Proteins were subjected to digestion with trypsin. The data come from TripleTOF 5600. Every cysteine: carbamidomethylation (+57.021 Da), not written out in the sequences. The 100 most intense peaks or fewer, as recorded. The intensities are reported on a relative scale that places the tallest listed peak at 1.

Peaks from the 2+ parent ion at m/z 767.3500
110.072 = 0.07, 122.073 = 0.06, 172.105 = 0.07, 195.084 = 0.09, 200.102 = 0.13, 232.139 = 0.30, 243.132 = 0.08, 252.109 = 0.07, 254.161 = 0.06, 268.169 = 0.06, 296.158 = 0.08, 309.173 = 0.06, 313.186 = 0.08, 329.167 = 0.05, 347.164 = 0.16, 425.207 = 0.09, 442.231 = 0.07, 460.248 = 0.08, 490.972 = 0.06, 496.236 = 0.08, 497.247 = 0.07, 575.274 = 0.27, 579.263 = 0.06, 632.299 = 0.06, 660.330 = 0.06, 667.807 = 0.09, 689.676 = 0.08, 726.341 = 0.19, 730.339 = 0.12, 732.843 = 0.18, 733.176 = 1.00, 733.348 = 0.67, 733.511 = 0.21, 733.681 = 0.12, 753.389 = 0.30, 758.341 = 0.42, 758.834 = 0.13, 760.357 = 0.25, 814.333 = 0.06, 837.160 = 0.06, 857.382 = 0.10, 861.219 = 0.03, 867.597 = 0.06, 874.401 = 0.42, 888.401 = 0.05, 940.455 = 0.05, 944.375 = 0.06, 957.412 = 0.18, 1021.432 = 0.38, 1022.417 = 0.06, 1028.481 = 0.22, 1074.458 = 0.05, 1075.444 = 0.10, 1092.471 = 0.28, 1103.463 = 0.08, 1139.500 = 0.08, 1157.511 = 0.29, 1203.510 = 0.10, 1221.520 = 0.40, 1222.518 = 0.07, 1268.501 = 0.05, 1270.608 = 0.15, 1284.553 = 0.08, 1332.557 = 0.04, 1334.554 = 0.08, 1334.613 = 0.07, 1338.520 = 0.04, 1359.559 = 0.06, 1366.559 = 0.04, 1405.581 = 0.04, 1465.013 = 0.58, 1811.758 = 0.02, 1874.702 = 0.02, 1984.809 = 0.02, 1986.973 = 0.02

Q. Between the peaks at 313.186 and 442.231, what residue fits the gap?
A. Taking the difference yields 129.045, in agreement with glutamate (E), residue mass 129.043.

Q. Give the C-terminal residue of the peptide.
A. Arginine, written R.

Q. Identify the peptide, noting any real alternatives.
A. QAIEAM[Oxidation]NGQDLDGR [99%]

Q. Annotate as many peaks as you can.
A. a2 172.105 | b2 200.102 | y2 232.139 | int IE 243.132 | b3-NH3 296.158 | b3 313.186 | y3 347.164 | b4-NH3 425.207 | b4 442.231 | y4 460.248 | b5-NH3 496.236 | y5 575.274 | y12²⁺ 667.807 | prec-H2O²⁺ 758.341 | y7 760.357 | b8-NH3 814.333 | y8-NH3 857.382 | y8 874.401 | y9 1021.432 | b10 1074.458 | y10-NH3 1075.444 | y10 1092.471 | y11-CH4SO 1157.511 | y11-H2O 1203.510 | y11 1221.520 | y11 isotope 1222.518 | b12-H2O 1284.553 | y12 1334.613 | b13 1359.559